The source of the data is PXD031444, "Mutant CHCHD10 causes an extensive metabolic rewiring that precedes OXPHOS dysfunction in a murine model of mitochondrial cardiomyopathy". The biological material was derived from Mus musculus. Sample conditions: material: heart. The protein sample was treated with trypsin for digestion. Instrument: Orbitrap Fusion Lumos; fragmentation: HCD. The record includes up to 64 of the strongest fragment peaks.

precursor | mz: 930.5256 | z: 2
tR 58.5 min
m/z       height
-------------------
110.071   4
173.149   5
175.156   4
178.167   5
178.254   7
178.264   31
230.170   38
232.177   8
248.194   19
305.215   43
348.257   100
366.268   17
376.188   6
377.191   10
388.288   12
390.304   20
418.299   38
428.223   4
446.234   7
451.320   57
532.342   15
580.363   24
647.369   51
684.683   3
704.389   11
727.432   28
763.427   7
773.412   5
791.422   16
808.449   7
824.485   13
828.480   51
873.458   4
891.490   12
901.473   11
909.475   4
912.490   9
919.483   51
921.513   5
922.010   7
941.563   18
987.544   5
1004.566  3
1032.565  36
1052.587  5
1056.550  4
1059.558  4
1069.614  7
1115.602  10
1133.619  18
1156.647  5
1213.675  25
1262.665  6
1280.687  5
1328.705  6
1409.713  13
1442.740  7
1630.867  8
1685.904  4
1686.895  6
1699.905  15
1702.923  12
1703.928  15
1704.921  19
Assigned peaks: tag ion 305.215 | a(1) 390.304 | b(1) 418.299 | y(1) 451.320 | b(2) 532.342 | y(2) 580.363 | b(3) 647.369 | b(4) 704.389 | y(3) 727.432 | a(5) 763.427 | b(5)-18 773.412 | b(5) 791.422 | y(4) 828.480 | a(6) 891.490 | b(6)-18 901.473 | b(6) 919.483 | p-18^2 921.513 | p-17^2 922.010 | y(5) 941.563 | a(7) 1004.566 | b(7) 1032.565 | y(6)-17 1052.587 | y(6) 1069.614 | b(8)-18 1115.602 | b(8) 1133.619 | y(7) 1156.647 | y(8) 1213.675 | b(9)-18 1262.665 | b(9) 1280.687 | y(9) 1328.705 | b(10) 1409.713 | y(10) 1442.740
Suggested sequence: (tmtpro)-LNDGSQITFEK(tmtpro) - 99%
Share of listed intensity explained: 60%
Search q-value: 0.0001
From protein: Apoptosis-inducing factor 1, mitochondrial (Aifm1, Q9Z0X1)
Protein positions: 244-254
Taxon: Mus musculus
Observed mass: 1859.037 Da